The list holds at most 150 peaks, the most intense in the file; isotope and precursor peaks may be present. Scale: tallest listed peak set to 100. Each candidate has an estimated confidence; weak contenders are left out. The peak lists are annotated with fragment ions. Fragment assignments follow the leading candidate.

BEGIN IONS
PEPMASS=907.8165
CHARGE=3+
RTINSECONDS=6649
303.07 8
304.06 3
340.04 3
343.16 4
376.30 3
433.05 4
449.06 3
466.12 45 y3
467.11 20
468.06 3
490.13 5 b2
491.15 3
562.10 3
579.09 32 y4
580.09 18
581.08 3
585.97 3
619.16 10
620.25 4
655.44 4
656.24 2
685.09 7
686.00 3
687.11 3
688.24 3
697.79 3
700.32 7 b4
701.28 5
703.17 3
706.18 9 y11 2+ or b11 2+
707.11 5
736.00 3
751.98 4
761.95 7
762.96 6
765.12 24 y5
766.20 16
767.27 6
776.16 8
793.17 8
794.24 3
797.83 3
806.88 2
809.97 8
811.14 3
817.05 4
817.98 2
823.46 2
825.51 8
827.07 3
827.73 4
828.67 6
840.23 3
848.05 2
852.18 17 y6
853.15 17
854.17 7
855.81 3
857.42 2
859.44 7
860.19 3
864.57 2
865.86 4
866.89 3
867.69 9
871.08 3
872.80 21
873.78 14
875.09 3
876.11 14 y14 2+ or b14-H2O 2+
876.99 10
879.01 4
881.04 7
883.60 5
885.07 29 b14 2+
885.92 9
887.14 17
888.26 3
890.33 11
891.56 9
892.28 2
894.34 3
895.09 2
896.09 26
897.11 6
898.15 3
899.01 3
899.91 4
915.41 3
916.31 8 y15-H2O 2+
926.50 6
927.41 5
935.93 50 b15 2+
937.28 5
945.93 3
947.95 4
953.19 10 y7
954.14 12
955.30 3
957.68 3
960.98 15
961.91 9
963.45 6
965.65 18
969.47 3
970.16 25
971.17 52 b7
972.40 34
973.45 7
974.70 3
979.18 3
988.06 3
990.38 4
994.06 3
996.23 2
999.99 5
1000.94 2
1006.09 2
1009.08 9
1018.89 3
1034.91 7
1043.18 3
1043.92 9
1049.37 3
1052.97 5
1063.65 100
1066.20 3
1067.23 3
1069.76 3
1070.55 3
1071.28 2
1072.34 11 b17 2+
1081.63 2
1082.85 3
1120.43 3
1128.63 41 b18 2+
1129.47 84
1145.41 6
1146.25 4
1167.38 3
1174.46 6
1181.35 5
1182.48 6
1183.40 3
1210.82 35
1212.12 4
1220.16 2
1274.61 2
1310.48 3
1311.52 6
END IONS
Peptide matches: {"[TMT6plex]-IFPIGDVPLETEDLTSWLYQR": "99%"}
PTMs: a TMT 6/10/11-plex tag on the N-terminus | Chemical formula: C124[13C]4H194N27[15N]O37 | Calculated monoisotopic mass: 2720.4264 Da | Error: +0.5 ppm | Matched intensity: 27% | Bonds covered: 8 of 20 | Observed mass: 2720.428 Da | Order taken from the database: I1-F2, P3-I4, G5-V7, P8-L14, Y19-R21

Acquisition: The analysed material came from Mus musculus. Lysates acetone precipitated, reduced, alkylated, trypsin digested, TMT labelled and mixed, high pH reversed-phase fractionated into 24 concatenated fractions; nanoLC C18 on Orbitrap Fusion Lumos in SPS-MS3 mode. Proteins were subjected to digestion with trypsin. Fragmentation = CID. Fragment masses are of low resolution, good to about 0.5 m/z.